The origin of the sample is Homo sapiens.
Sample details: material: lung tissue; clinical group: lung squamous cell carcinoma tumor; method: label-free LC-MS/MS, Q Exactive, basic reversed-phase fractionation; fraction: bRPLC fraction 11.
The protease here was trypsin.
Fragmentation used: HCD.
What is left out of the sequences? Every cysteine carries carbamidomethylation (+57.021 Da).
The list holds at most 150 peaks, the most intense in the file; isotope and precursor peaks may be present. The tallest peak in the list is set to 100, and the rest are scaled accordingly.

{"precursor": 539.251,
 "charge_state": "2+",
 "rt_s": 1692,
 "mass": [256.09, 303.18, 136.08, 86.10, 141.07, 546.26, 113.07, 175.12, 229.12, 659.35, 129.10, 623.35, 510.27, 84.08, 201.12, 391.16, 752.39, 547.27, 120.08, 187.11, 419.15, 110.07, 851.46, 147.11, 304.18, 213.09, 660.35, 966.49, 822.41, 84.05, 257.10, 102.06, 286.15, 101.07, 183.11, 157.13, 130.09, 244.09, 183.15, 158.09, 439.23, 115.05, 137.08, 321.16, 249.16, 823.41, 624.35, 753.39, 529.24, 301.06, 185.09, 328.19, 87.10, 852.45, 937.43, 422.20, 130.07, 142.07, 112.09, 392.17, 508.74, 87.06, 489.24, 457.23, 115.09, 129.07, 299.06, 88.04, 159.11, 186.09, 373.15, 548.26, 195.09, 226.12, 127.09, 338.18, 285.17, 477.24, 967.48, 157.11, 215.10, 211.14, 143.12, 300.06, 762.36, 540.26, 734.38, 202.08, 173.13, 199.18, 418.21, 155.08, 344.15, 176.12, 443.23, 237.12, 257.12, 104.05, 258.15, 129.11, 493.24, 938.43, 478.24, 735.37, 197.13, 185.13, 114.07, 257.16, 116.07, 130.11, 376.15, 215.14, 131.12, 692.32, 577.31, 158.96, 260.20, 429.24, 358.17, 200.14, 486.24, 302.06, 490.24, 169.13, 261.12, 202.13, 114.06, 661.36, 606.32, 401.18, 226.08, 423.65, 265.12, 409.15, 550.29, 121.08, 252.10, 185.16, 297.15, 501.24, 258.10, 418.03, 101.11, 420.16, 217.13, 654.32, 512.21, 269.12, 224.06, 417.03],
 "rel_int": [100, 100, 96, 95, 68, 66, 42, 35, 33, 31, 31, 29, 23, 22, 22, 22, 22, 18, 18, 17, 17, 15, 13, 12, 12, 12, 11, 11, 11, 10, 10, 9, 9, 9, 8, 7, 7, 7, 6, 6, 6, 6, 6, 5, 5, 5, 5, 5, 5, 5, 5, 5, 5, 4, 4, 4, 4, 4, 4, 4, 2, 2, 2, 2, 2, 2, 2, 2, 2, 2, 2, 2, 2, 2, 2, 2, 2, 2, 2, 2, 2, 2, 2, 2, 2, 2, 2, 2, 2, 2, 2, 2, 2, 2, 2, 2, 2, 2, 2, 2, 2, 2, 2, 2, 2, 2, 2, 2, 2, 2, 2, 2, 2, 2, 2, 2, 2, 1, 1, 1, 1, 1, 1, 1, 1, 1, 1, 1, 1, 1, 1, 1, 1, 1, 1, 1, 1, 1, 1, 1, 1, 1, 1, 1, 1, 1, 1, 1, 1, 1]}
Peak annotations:
mz,ion
84.05,imm Q-NH3
86.10,imm L/I
87.10,imm L/I isotope
88.04,imm D
101.07,imm Q
112.09,imm R-NH3
113.07,a1
114.07,a1 isotope
129.07,GA internal
136.08,imm Y
137.08,imm Y isotope
141.07,b1
142.07,b1 isotope
157.11,y1-H2O
158.09,y1-NH3
175.12,y1
176.12,y1 isotope
244.09,DQ internal
256.09,b2
257.10,b2 isotope
258.10,b2 2nd isotope
265.12,y5-NH3++
285.17,y2-H2O
286.15,y2-NH3
303.18,y2
304.18,y2 isotope
391.16,a3
392.17,a3 isotope
401.18,y3-NH3
419.15,b3
420.16,b3 isotope
489.24,y4
529.24,y5-NH3
546.26,y5
547.27,y5 isotope
659.35,y6
660.35,y6 isotope
822.41,y7
823.41,y7 isotope
937.43,y8
938.43,y8 isotope
Best hit: (carb)-PDYLGADQR, 99%
PTMs: carbamylation on the N-terminus
Chemical formula: C45H68N14O17
Explained intensity: 62%
Source protein: 26S proteasome regulatory subunit 7 (PSMC2, P35998)
Protein positions: 2-10
Species: Homo sapiens
Observed mass: 1076.487 Da
Order not shown by the fragments: A6-D7